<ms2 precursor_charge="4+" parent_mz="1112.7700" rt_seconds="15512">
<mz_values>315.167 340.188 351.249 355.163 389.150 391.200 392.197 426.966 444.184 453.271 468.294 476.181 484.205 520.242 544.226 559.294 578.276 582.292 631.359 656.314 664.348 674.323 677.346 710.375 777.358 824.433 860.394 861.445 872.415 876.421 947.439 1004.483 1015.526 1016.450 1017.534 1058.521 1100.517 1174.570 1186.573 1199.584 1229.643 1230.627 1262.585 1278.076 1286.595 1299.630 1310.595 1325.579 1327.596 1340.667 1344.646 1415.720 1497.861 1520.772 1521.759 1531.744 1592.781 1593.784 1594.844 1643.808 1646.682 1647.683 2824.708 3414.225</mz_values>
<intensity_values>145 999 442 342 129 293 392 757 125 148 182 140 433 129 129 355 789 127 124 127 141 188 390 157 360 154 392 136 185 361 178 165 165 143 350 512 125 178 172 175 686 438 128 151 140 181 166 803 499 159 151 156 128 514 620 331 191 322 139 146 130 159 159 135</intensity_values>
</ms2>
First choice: VVSC(cam)LDWSSQYPELLVASYNNN(deam)EDAPHEPDGVALVWNMK
Probability correct: 25%
Competing matches: VVSC(cam)LDWSSQYPELLVASYN(deam)NNEDAPHEPDGVALVWNMK - 25%; VVSC(cam)LDWSSQYPELLVASYNN(deam)NEDAPHEPDGVALVWNMK - 25%; VVSC(cam)LDWSSQYPELLVASYNNNEDAPHEPDGVALVWNMK as its M+1 isotope - 15%
Organism: Homo sapiens | Measured neutral mass: 4447.051 Da
Identified fragments for the first candidate:
392.197  y3
578.276  y4
677.346  y5
1229.643  y11
1592.781  y14
1286.595  y23++
559.294  b5
674.323  b6
860.394  b7
947.439  b8
1325.579  b11
1340.667  y12-H2O
1278.076  y23-NH3++
1327.596  y24-NH3++
656.314  b6-H2O
1016.450  b9-H2O
340.188  int(PEL)
389.150  int(C(cam)LD)
453.271  int(PELL)
476.181  int(SC(cam)LD)
1593.784  y14 isotope

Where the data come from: The material is from Homo sapiens. Sample details: material: eutopic endometrial stromal cells; method: SILAC spike-in standard, Q Exactive LC-MS/MS. The digest was prepared with trypsin. Spectra were acquired by HCD fragmentation.